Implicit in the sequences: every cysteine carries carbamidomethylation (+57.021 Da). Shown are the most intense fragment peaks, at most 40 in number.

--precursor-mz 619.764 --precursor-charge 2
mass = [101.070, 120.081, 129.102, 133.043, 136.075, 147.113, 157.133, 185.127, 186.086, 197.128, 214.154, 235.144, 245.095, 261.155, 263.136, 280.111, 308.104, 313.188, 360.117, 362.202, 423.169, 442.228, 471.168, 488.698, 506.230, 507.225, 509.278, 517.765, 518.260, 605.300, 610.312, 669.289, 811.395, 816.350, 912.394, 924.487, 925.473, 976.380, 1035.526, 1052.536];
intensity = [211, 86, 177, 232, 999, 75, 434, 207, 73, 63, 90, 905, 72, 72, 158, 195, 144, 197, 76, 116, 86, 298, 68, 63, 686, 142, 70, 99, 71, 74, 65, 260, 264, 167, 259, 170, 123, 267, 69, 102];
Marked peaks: 147.113: y1+ | 506.230: y4+ | 669.289: y5+ | 816.350: y6+ | 976.380: y7+ | 488.698: y7++ | 263.136: b2+ | 423.169: b3+ | 129.102: y1-H2O+ | 442.228: y4-CH4SO+ | 912.394: y7-CH4SO+ | 235.144: a2+ | 245.095: internal PM[Oxidation] | 280.111: internal CF-CO | 308.104: internal CF | 471.168: internal CFY | 120.081: F immonium | 133.043: C(cam) immonium | 136.075: Y immonium
Candidate sequences:
1. YVCFYPM[Oxidation]DK, 0.99
PTMs: oxidation on M7; Elemental formula: C57H79N11O16S2; Calculated monoisotopic mass: 1237.5148 Da; Share of listed intensity explained: 65%; Backbone bonds with an ion: 5 of 8; Protein: Coproheme decarboxylase (chdC, P39645); Species: Bacillus subtilis; Residues whose order the peaks leave open: Y1-V2, P6-D8
Looks chimeric with: AIQISNTFTNK, 2+, precursor 618.83. Ions: 185.127: b2+ | 261.155: y2+ | 313.188: b3+ | 362.202: y3+ | 811.395: y7+ | 1052.536: y9+

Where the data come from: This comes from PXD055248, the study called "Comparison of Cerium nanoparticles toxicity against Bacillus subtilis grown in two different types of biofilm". Material from Bacillus subtilis was analysed. Conditions of this sample: strain: NCIB3610. The sample was digested using trypsin. The peptides were measured on Q Exactive.